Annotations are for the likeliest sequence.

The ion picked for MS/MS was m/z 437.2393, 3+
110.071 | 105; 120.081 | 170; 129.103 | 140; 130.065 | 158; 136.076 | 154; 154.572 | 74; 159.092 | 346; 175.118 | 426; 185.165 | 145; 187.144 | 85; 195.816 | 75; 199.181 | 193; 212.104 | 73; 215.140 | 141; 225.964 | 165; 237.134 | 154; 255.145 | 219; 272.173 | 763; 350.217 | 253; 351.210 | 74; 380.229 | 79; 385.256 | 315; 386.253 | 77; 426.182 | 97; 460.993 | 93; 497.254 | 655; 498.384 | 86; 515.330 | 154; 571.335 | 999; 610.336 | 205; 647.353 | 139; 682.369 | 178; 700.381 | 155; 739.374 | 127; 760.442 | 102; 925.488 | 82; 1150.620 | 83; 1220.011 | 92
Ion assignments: 175.12: y1 +R; 272.17: y2 +P; 385.26: y3 +L; 571.34: y4 +W; 700.38: y5 +E; 237.13: b2 +VH; 350.22: b3 +L; 497.25: b4 +M[Oxidation]; 610.34: b5 +L; 739.37: b6 +E; 255.15: y2-NH3; 682.37: y5-H2O; 110.07: immonium H; 159.09: immonium W
Best match: VHLM[Oxidation]LEWLPR (99%)
PTMs: oxidation on M4
Chemical formula: C61H96N16O14S
Monoisotopic mass: 1308.7013 Da
Bond coverage: 8 of 9
Order taken from the database: V1-H2

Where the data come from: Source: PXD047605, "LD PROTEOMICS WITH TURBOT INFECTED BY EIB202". The sample was prepared from Scophthalmus maximus. Experimental condition: material: liver lipid droplets; time: 48 hours post-injection; treatment: PBS injection (control). Protease: trypsin. The measurements used Q Exactive HF as the mass spectrometer and HCD for fragmentation.